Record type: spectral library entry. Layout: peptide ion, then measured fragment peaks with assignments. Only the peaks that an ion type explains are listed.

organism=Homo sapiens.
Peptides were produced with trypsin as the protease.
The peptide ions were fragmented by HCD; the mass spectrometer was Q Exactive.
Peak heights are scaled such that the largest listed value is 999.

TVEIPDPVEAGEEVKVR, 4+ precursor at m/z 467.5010
173.128[999] a2
330.165[854] b3
201.123[738] b2
499.766[724] y9-H2O^2+
816.456[585] y7
606.832[564] y11^2+
444.250[526] y8^2+
102.055[525] immonium E
508.771[513] y9^2+
443.250[485] b4
887.493[470] y8
408.733[362] y7^2+
1016.538[350] y9
402.282[346] y3
404.890[343] y11^3+
175.119[340] y1
630.392[330] y5
501.350[325] y4
558.304[217] y10^2+
326.171[204] int(IPD)
274.187[191] y2
655.326[178] b6
340.150[158] int(EEV-H2O)
358.160[155] int(EEV)
Estimated probability: 0.99

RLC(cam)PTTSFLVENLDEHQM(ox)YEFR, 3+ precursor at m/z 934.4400
913.105[999] p-CH4SO^3+
963.469[815] b8
1076.554[669] b9
322.187[520] y2
928.764[394] p-NH3^3+
120.081[370] immonium F
1175.625[346] b10
1206.515[308] y9-CH4SO
1270.514[299] y9
816.402[288] b7
1304.667[274] b11
825.387[263] y6-CH4SO
1646.819[259] b14
889.385[257] y6
538.781[236] b9^2+
473.234[231] b8-H2O^2+
513.726[223] y7^2+
110.071[220] immonium H
1026.444[210] y7
697.330[205] y5-CH4SO
962.447[196] y7-CH4SO
175.119[183] y1
1020.992[176] b17^2+
798.390[174] b7-H2O
1418.709[173] b12
1775.865[172] b15
761.328[168] y5
928.434[163] p-H2O^3+
614.292[160] y4
588.315[152] b10^2+
1562.684[145] y12-CH4SO
749.324[144] y11^2+
1626.683[140] y12
1155.485[136] y8
956.961[132] b16^2+
1497.639[123] y11
1147.629[122] a10
569.243[117] y8-H2O^2+
481.726[113] y7-CH4SO^2+
1048.562[113] a9
1091.490[111] y8-CH4SO
1433.645[102] y11-CH4SO
1240.566[101] b20^2+
430.223[99] b3
1319.597[95] y10-CH4SO
482.237[93] b8^2+
578.247[92] y8^2+
692.301[84] y10^2+
635.761[83] y9^2+
451.230[82] y3
717.324[82] y11-CH4SO^2+
1383.603[74] y10
813.847[73] y12^2+
399.698[73] b7-H2O^2+
229.118[72] int(VE)
766.401[70] b13^2+
Estimated probability: 0.99

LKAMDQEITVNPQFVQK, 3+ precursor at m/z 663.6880
746.418[999] y6
129.102[669] y1-H2O
860.461[556] y7
816.390[440] b7
373.713[329] y6^2+
521.308[244] y4
1012.509[234] b9-H2O
1030.523[225] b9
1060.576[213] y9
226.119[207] int(PQ)
147.113[199] y1
929.473[183] b8
373.187[177] int(PQF)
173.128[156] int(TV-CO)
472.255[144] int(PQFV)
959.532[144] y8
275.171[140] y2
120.081[126] immonium F
258.145[119] y2-NH3
374.240[117] y3
242.186[111] b2
102.055[107] immonium E
515.765[102] b9^2+
687.348[98] b6
201.123[96] int(TV)
649.366[91] y5
130.086[87] y1-NH3
101.071[81] immonium Q
843.436[79] y7-NH3
487.229[77] int(NPQF)
600.313[77] int(PQFVQ)
559.290[77] b5
444.262[76] b4
228.134[75] int(VQ)
1129.590[74] b10
214.119[73] int(VN)
197.128[68] int(IT-H2O)
257.160[63] y2-H2O
325.187[60] y5^2+
799.363[60] b7-NH3
632.341[60] y5-NH3
244.093[59] int(DQ)
215.139[56] int(IT)
Estimated probability: 0.99

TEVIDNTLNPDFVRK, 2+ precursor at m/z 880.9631
231.097[999] b2
761.429[689] y6
1318.673[647] y11
330.165[596] b3
875.471[462] y7
1431.756[332] y12
988.555[328] y8
1203.647[305] y10
1089.604[223] y9
549.349[205] y4
203.103[203] a2
1301.650[156] y11-NH3
129.102[132] y1-H2O
765.918[110] y13^2+
1414.733[98] y12-NH3
185.165[95] int(VI-CO)
213.160[85] int(VI)
858.449[81] y7-NH3
716.383[79] y12^2+
872.455[75] p-NH3^2+
303.213[72] y2
147.113[65] y1
1530.831[62] y13
773.366[60] b7
328.186[58] int(VID)
331.124[57] int(DNT)
443.250[57] b4
402.281[53] y3
1300.661[52] y11-H2O
707.871[52] y12-NH3^2+
755.357[52] b7-H2O
120.081[49] immonium F
558.275[44] b5
444.208[43] int(IDNT)
886.450[41] b8
664.375[40] y5
830.436[38] y14^2+
201.123[37] int(EV-CO)
757.404[37] y13-NH3^2+
229.118[35] int(EV)
659.841[35] y11^2+
415.254[34] a4
743.415[33] y6-H2O
312.155[32] b3-H2O
744.407[32] y6-NH3
Estimated probability: 0.99

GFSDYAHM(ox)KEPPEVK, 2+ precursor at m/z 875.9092
569.329[999] y5
843.907[846] p-CH4SO^2+
246.181[233] y2
129.102[218] y1-H2O
147.113[218] y1
1164.476[206] b10-H2O
1182.478[202] b10
1118.483[200] b10-CH4SO
102.055[178] immonium E
778.311[164] b7
472.276[152] y4
110.071[122] immonium H
672.834[116] y11^2+
1046.557[104] y9-CH4SO
205.097[100] b2
826.464[97] y7
750.317[97] a7
177.102[96] a2
551.318[96] y5-H2O
802.856[95] b14^2+
909.503[93] y8-CH4SO
753.320[92] b13^2+
130.086[91] y1-NH3
973.504[91] y8
555.784[86] y9^2+
120.081[81] immonium F
Estimated probability: 0.99